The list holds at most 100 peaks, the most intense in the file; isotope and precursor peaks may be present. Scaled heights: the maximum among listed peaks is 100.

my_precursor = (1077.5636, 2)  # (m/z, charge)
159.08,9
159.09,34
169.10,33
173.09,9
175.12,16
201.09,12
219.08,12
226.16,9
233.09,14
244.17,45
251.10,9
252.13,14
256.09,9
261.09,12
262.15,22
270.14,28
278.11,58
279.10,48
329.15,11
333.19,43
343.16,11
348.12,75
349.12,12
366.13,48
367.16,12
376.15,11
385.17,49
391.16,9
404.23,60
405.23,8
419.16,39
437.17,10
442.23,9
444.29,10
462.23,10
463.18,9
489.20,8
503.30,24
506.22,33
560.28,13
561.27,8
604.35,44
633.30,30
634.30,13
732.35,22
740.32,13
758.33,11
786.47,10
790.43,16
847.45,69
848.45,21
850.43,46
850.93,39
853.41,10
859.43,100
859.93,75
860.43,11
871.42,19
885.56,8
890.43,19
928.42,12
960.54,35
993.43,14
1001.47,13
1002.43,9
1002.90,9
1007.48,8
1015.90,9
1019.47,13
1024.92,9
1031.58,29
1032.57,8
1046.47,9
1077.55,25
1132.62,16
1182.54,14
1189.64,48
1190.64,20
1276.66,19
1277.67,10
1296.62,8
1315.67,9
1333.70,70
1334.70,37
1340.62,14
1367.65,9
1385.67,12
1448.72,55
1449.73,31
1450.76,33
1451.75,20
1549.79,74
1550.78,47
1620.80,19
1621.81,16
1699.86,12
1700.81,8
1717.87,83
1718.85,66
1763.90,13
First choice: YNIDVVC(cam)EYIVTQISIPK [0.90]
Modifications: carbamidomethylation on C7 | Calculated mass: 2153.1078 Da | Bond coverage: 8 of 17 | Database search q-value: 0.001 | Order not fixed by the main ion series: Y1-N2, C7-E8, Y9-V11, T12-I14, S15-I16, P17-K18
Fragment assignments: 278.11 b2+, 244.17 y2+, 506.22 b4+, 1450.76 y12+, 993.43 b8+, 1763.90 y15+, 261.09 b2-NH3+, 444.29 y4+, 786.47 y7+, 226.16 y2-H2O+, 489.20 b4-NH3+
Probably co-isolated: YDSAPATDGSGTALGWTVAWK, 2+, precursor 1077.51. Ions: 279.10 b2+, 333.19 y2+, 366.13 b3+, 404.23 y3+, 437.17 b4+, 503.30 y4+, 604.35 y5+, 790.43 y6+, 847.45 y7+, 1132.62 y10+, 1189.64 y11+, 1276.66 y12+, 1333.70 y13+, 1448.72 y14+, 1620.80 y16+, 1717.87 y17+

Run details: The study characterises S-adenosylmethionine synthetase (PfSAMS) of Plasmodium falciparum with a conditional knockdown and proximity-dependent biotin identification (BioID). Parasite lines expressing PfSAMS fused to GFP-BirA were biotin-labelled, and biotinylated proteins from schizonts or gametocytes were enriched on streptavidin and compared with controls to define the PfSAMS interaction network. Conditions of this sample: organism: Plasmodium falciparum; strain: NF54; extract: streptavidin pull-down of biotinylated proteins; method: nanoLC-MS/MS Orbitrap Exploris 480 DDA positive mode. Cleaved with trypsin. Fragmentation type: HCD.